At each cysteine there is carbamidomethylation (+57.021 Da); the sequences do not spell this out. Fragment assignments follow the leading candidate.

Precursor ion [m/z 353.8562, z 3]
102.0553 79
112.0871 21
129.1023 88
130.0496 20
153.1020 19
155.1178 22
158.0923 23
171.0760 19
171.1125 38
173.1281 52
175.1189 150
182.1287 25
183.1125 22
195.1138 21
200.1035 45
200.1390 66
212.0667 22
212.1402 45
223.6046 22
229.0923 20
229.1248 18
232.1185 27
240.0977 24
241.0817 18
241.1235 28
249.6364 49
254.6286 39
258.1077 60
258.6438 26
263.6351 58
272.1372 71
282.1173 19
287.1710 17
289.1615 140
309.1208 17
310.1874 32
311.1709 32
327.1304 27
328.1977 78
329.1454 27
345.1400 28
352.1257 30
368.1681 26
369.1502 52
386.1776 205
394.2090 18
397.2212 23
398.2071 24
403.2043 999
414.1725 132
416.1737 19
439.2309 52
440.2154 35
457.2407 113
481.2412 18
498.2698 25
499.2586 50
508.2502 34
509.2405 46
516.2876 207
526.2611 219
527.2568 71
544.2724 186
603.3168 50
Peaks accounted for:
mz,ion
175.12,y1+ +R
289.16,y2+ +N
403.20,y3+ +N
516.29,y4+ +I
603.32,y5+ +S
200.14,b2+ +KA
328.20,b3+ +Q
457.24,b4+ +E
229.12,b4++
544.27,b5+ +S
158.09,y1-NH3+
272.14,y2-NH3+
386.18,y3-NH3+
499.26,y4-NH3+
182.13,b2-H2O+
183.11,b2-NH3+
310.19,b3-H2O+
311.17,b3-NH3+
439.23,b4-H2O+
440.22,b4-NH3+
526.26,b5-H2O+
263.64,b5-H2O++
200.10,internal-AQ
229.09,internal-NN
240.10,internal-QE-H2O
258.11,internal-QE
327.13,internal-QES-H2O
329.15,internal-AQE
345.14,internal-QES
416.17,internal-AQES
102.06,imm E
112.09,imm R-NH3
Shortlist:
1. KAQESINNR - confident
Molecular formula: C42H74N16O16
Mass error: -0.1 ppm
Bond coverage: 7 of 8
Protein: Ribosomal protein eL8/eL30/eS12/Gadd45 domain-containing protein (AXG93_2528s2050, A0A176WNZ1)
Organism: Marchantia polymorpha
Neutral mass: 1058.547 Da
Residues whose order the peaks leave open: K1-A2

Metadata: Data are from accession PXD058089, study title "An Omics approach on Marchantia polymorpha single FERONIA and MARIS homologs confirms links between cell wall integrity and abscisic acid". The sample was prepared from Marchantia polymorpha. Digested with trypsin. Mass spectrometer: Q Exactive Plus. Fragmentation method: HCD.